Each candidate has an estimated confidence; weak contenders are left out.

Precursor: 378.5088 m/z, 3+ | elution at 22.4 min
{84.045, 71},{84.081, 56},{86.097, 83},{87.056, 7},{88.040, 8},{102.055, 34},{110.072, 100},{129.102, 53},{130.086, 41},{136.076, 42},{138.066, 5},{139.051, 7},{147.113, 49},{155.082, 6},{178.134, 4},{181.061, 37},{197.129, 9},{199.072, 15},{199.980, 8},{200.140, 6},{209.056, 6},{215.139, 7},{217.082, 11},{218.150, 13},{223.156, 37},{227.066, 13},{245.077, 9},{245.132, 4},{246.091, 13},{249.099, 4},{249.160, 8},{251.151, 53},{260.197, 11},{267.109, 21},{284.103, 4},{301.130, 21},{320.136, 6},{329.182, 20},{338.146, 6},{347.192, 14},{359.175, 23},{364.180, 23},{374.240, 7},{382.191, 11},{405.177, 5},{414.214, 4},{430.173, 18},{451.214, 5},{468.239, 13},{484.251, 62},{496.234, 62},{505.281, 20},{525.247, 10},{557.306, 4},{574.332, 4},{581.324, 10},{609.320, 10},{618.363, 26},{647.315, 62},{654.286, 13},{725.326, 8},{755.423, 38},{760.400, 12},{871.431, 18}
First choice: EDELYHEAK (very strong, 99%)
Formula: C49H72N12O19
Calculated monoisotopic mass: 1132.5037 Da
Precursor error: +0.8 ppm
Explained intensity: 62%
Bond coverage: 7 of 8
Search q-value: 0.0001
Source protein: Pyridoxal 5'-phosphate synthase subunit PdxS (pdxS, A0A0B7GZH6)
Location: 173-181
Neutral mass: 1132.505 Da
Order taken from the database: E1-D2
Matched peaks: 147.113 y1 +K; 218.150 y2 +A; 347.192 y3 +E; 484.251 y4 +H; 647.315 y5 +Y; 760.400 y6 +L; 245.077 b2 +ED; 129.102 y1-H2O; 130.086 y1-NH3; 200.140 y2-H2O; 329.182 y3-H2O; 871.431 y7-H2O; 227.066 b2-H2O; 102.055 a1; 217.082 a2; 249.099 int HE-H2O; 267.109 int HE; 301.130 int YH; 320.136 int HEA-H2O; 338.146 int HEA; 414.214 int LYH; 430.173 int YHE; 84.045 Imm-E-H2O; 84.081 Imm-K-NH3; 86.097 Imm-L/I; 88.040 Imm-D; 110.072 Imm-H; 136.076 Imm-Y

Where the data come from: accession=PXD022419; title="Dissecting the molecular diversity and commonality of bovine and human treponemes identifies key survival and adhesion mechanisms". Sample details: organism: Treponema phagedenis; material: cell pellet. For digestion, trypsin was used. Measured on Q Exactive.